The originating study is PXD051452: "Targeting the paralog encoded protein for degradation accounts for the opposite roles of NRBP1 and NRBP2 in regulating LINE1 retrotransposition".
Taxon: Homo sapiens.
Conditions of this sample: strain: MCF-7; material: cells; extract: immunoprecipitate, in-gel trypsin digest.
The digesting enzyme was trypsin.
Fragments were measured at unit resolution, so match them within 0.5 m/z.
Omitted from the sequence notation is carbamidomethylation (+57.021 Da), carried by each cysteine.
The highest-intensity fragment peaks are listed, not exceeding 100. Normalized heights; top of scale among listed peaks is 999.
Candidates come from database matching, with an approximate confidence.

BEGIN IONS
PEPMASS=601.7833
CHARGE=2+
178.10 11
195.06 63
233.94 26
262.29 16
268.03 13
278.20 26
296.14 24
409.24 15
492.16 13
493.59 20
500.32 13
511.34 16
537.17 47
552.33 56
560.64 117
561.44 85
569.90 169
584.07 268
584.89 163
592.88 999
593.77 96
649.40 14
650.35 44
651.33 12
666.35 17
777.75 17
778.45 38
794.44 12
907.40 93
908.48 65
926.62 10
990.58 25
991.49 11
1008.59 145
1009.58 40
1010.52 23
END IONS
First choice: GHTEQLQM[Oxidation]SR (very strong, 99%)
Monoisotopic mass: 1201.5510 Da
Error: +0.9 ppm
Explained intensity: 59%
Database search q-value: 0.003
Specificity: one end was not made by the enzyme
Residues the ladder does not order: G1-H2, M8-R10
Interpreted peaks: 195.06: b2, 278.20: b3-H2O, 296.14: b3, 409.24: y3, 537.17: y4, 592.88: precursor-H2O^2, 650.35: y5, 651.33: y5 13C, 666.35: b6, 778.45: y6, 907.40: y7, 908.48: y7 13C, 990.58: y8-H2O, 1008.59: y8, 1009.58: y8 13C